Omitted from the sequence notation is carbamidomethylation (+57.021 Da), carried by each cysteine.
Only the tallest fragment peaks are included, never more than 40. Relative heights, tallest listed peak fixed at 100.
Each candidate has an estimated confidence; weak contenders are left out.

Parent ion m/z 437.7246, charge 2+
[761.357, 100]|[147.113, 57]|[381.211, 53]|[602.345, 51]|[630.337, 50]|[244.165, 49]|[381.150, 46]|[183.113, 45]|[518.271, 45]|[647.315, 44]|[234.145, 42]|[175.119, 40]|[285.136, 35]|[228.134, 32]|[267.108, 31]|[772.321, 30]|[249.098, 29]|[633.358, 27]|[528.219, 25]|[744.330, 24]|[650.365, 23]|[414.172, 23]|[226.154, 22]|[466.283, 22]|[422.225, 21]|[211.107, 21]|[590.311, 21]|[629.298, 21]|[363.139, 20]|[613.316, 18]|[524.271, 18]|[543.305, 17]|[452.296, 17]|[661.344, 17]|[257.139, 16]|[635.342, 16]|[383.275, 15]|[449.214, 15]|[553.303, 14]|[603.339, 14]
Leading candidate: LNEHFSK
ID confidence: 99%
Competing matches: none found
Theoretical neutral mass: 873.4345 Da; Explained intensity: 43%; Backbone bonds with an ion: 6 of 6; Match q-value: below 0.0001; Protein match: RNA-binding protein 27 (RBM27, Q9P2N5); Protein's organism: Homo sapiens
Marked peaks: 761.357 is y6, 147.113 is y1, 381.211 is y3, 381.150 is int(NEH), 518.271 is y4, 647.315 is y5, 234.145 is y2, 228.134 is b2, 528.219 is int(NEHF), 744.330 is y6-NH3, 211.107 is b2-NH3, 629.298 is y5-H2O, 363.139 is int(NEH-H2O)

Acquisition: The sample originates from Homo sapiens. The digest was prepared with trypsin. Measured on Q Exactive HF.